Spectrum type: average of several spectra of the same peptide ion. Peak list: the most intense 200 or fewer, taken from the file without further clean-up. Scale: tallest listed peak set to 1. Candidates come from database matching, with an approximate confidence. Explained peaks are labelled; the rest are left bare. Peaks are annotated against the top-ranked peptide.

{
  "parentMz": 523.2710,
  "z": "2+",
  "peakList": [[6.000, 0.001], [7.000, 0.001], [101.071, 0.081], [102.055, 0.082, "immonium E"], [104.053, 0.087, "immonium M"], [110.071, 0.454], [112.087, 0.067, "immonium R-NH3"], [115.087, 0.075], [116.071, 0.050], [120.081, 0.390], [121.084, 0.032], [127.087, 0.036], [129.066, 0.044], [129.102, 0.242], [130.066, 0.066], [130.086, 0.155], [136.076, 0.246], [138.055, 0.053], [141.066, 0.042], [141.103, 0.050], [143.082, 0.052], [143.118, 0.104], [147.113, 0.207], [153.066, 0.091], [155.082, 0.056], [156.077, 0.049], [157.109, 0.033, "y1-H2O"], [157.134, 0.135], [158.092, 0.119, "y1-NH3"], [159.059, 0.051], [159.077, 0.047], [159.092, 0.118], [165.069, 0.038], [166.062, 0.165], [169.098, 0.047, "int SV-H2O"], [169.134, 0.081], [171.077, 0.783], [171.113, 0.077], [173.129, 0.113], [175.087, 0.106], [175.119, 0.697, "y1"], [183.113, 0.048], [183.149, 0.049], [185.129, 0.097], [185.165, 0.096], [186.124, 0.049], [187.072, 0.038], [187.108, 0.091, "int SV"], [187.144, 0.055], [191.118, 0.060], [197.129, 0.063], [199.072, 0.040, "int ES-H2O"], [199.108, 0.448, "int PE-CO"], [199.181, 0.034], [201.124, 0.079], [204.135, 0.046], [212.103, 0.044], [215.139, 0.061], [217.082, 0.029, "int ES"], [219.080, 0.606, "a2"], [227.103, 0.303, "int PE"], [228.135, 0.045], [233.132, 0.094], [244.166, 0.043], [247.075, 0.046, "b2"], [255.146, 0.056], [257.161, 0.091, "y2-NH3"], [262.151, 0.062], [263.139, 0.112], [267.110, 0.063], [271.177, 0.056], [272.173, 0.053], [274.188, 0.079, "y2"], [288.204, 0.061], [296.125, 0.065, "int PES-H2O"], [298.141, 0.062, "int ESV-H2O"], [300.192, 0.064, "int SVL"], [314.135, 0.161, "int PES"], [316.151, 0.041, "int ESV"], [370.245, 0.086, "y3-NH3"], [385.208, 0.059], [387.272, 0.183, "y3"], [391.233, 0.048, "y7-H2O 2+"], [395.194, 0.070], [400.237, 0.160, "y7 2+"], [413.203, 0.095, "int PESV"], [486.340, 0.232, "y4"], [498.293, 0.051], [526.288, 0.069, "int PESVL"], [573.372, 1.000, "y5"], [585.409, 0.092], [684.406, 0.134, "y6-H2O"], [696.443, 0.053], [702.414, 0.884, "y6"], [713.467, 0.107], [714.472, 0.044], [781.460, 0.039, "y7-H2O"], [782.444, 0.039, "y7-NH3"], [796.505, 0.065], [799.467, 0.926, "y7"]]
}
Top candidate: DMPESVLVR
Chance of being right: 99%
Modified residues: none
Elemental formula: C44H76N12O15S
Monoisotopic mass: 1044.5274 Da
Share of listed intensity explained: 53%
Bond coverage: 7 of 8
Stretches of unproven order: D1-M2

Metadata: organism=Escherichia coli. These are HCD spectra.